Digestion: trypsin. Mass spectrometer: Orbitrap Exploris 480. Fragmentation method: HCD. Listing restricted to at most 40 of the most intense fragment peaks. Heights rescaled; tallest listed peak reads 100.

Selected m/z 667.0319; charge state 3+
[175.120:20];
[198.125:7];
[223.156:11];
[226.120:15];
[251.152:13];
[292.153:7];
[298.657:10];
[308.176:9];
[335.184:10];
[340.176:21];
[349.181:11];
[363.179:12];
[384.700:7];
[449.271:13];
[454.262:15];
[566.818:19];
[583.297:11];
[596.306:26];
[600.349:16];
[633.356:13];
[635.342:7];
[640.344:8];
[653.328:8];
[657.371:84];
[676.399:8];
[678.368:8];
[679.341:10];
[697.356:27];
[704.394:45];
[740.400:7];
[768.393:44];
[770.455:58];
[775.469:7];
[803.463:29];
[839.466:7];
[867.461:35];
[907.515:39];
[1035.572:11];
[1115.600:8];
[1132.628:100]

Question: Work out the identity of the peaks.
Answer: 175.120: y1 +R, 600.349: y5, 657.371: y6 +G, 770.455: y7 +L, 907.515: y8 +H, 454.262: y8++, 1035.572: y9 +Q, 1132.628: y10 +P, 566.818: y10++, 449.271: b2 +[+304.2071]-SG, 596.306: b3 +M[+15.9949], 697.356: b4 +T, 768.393: b5 +A, 867.461: b6 +V, 640.344: y6-NH3, 1115.600: y10-NH3, 633.356: b4-CH4SO, 679.341: b4-H2O, 704.394: b5-CH4SO, 803.463: b6-CH4SO, 740.400: a5, 839.466: a6, 198.125: internal-PQ-CO, 223.156: internal-HL-CO, 226.120: internal-PQ, 251.152: internal-HL, 363.179: internal-PQH

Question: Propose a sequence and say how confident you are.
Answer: [+304.2071]-SGM[+15.9949]TAVPQHLGPSLQR
Confidence in the match: near certain, 99%
Competing matches: nothing close